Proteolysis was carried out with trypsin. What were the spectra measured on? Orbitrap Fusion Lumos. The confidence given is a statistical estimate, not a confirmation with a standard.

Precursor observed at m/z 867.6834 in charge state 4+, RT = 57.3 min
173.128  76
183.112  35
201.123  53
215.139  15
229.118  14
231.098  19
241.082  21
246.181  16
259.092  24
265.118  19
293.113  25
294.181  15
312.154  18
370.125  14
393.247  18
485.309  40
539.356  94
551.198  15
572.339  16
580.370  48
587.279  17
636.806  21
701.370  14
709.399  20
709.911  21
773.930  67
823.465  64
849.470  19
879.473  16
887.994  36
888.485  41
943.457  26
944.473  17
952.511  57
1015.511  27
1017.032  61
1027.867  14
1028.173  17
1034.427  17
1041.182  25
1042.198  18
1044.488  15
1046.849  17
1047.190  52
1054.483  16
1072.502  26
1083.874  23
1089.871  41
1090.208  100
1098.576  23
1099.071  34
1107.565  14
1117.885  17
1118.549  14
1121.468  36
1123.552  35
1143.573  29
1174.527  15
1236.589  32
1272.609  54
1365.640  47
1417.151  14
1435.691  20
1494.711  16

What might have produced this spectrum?
VTEGTIREEQEYEEEVEEEPRPAAKPPVVK - 0.99

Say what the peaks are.
1090.208 → y28^3+ iso1
539.356 → y5
173.128 → y3^2+
773.930 → y14^2+
823.465 → y15^2+
1017.032 → y18^2+
952.511 → y17^2+
1272.609 → b11
201.123 → b2
1047.190 → y27^3+ iso1
580.370 → y11^2+
1365.640 → b23^2+
1089.871 → y28^3+
887.994 → y16^2+
183.112 → b2-H2O
1123.552 → y29^3+
1099.071 → y19^2+ iso1
1143.573 → b10
1015.511 → b9
293.113 → internal EY
259.092 → internal EE
1098.576 → y19^2+
241.082 → internal EE-H2O
636.806 → b11^2+
709.399 → y13^2+
1435.691 → b12
231.098 → internal TE
265.118 → internal EY-CO
312.154 → b3-H2O
393.247 → internal PPVV
1046.849 → y27^3+
879.473 → y16-NH3^2+
246.181 → y2
294.181 → internal PPV
215.139 → internal TI
551.198 → internal EYEE
1027.867 → y26^3+
229.118 → internal EV

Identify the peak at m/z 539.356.
The signal at m/z 539.356 corresponds to y5, namely the last 5 residues (PPVVK), charge 1+.

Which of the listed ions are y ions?
y2, y3, y5, y11, y13, y14, y15, y16, y17, y18, y19, y26, y27, y28 and y29.

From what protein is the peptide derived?
Isoform 4 of Band 4.1-like protein 2 (EPB41L2, O43491-4), residues 692 to 721.

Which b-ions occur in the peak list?
b2, b9, b10, b11, b12 and b23.